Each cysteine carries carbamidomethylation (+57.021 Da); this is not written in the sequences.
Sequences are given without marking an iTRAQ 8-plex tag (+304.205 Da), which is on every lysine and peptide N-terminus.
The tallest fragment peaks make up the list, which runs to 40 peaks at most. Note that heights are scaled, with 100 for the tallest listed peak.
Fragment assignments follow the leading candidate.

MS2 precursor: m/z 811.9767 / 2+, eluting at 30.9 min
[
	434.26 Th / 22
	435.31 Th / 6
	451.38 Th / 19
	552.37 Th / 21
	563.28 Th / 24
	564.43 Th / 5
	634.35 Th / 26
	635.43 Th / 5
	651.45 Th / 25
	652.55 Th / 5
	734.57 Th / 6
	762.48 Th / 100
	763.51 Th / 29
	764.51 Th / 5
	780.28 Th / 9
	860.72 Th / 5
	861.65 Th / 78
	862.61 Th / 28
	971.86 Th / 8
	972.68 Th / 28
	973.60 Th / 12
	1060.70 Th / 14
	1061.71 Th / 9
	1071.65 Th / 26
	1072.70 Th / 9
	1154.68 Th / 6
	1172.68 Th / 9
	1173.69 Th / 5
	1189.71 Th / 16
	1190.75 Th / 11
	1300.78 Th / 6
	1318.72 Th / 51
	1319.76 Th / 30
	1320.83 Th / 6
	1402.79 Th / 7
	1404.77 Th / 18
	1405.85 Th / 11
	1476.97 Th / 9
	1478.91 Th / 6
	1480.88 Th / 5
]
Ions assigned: 451.38 y1 +K; 552.37 y2 +T; 651.45 y3 +V; 861.65 y5 +PI; 1060.70 y7 +AQ; 1189.71 y8 +E; 434.26 b1 +E; 563.28 b2 +E; 634.35 b3 +A; 762.48 b4 +Q; 1071.65 b7 +PIV; 1172.68 b8 +T; 1154.68 b8-H2O; 734.57 a4; 972.68 b6 or y6-NH3; 435.31 b1 M+1; 564.43 b2 M+1; 635.43 b3 M+1; 652.55 y3 M+1; 763.51 b4 M+1; 862.61 y5 M+1; 1061.71 y7 M+1; 1072.70 b7 M+1; 1173.69 b8 M+1; 1190.75 y8 M+1
Best candidate: EEAQPIVTK (prob. 99%)
Molecular formula: C58[13C]14H123N17[15N]2O22; Matched intensity: 74%; Cleavages seen: 7 of 8; Order taken from the database: P5-I6

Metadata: Sampled organism(s): Rattus rattus. The sample: material: INS-1E insulinoma cells; strain: INS-1E. Digestion enzyme: trypsin. The instrument in this experiment was LTQ Orbitrap Velos; ions were fragmented by CID. Fragment m/z values are accurate only to about 0.5.